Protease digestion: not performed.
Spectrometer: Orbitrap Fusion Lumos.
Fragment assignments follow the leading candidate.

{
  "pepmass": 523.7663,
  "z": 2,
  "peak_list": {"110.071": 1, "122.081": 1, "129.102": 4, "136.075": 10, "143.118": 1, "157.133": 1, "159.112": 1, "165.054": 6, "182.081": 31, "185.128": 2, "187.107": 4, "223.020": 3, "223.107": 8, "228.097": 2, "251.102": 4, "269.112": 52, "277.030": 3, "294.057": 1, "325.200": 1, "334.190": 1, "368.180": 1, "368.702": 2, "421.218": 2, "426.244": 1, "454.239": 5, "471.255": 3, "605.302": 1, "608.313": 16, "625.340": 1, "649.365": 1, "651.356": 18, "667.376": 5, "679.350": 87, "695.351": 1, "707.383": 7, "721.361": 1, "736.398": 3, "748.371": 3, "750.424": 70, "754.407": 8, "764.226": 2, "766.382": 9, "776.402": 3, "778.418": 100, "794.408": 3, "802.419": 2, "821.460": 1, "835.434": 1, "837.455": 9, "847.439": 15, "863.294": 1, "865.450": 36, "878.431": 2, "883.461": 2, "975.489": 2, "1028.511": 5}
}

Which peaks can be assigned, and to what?
| m/z | ion |
|---|---|
| 182.08 | y1 |
| 269.11 | y2 |
| 368.18 | y3 |
| 878.43 | y8 |
| 975.49 | y9 |
| 325.20 | b3 |
| 454.24 | b4 |
| 608.31 | b6 |
| 679.35 | b7 |
| 778.42 | b8 |
| 865.45 | b9 |
| 251.10 | y2-H2O |
| 847.44 | b9-H2O |
| 426.24 | a4 |
| 651.36 | a7 |
| 750.42 | a8 |
| 837.46 | a9 |
| 159.11 | internal-VS-CO |
| 187.11 | internal-VS |
| 136.08 | imm Y |

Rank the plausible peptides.
APREPGAVSY (0.99)